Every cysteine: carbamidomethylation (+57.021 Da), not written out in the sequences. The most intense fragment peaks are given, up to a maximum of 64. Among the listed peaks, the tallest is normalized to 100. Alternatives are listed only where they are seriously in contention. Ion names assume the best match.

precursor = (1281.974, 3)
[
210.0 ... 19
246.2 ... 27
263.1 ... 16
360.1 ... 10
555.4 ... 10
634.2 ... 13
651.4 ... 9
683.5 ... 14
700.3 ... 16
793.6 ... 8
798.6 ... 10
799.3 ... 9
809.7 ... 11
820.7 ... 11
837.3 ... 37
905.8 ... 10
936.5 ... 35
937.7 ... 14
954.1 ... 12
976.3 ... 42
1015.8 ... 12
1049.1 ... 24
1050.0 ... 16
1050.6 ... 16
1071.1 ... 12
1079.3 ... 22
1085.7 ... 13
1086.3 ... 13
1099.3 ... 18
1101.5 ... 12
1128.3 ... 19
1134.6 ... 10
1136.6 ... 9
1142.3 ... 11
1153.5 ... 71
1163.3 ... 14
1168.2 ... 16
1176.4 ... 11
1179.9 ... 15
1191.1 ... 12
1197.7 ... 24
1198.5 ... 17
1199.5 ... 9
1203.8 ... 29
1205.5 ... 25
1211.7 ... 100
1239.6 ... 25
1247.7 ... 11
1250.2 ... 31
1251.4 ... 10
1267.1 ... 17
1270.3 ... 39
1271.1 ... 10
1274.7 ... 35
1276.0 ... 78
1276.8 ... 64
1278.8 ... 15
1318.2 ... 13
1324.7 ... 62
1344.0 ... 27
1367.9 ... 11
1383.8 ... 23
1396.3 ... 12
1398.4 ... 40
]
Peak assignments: 246.2 is y2 | 634.2 is y6 | 798.6 is y14(2+) | 976.3 is y18(2+) | 1153.5 is y22(2+) | 1203.8 is y23(2+) | 1239.6 is y24(2+) | 1274.7 is y25(2+) | 1049.1 is y30(3+) | 1211.7 is y35(3+) | 700.3 is b7 | 837.3 is b8 | 936.5 is b9 | 1050.6 is b10 | 1197.7 is b11 | 1367.9 is b13 | 1276.8 is b25(2+) | 1383.8 is b27(2+) | 1071.1 is b31(3+) | 555.4 is b6-NH3 | 1276.0 is p-H2O(3+) | 937.7 is b9 isotope
Proposed peptide: VISGSQQHVNFVAATPAADNVAAFRDVPAEFSTAEAR
Posterior probability: 90%
Elemental formula: C168H259N49O55
Matched intensity: 51%
Backbone bonds with an ion: 16 of 36
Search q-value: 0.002
Protein match: Cytochrome b-c1 complex subunit Rieske, mitochondrial (isp-1, O44512)
Protein positions: 14-50
Species: Caenorhabditis elegans
Residues whose order the peaks leave open: V1-I2, S3-Q7, P16-D19, N20-A23, F24-R25, D26-V27, P28-F31, S32-E35, A36-R37

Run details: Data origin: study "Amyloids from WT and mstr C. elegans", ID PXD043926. The sample under study is from Caenorhabditis elegans. Conditions of this sample: strain: N2; genotype: wild type; material: whole worms; time: young adult; extract: amyloid enrichment (water-recovered, NaCl-precipitated insoluble fraction). The protease used was trypsin. Peptides were fragmented with HCD and the spectra were recorded on Orbitrap Fusion Lumos. Fragment masses are of low resolution, good to about 0.5 m/z.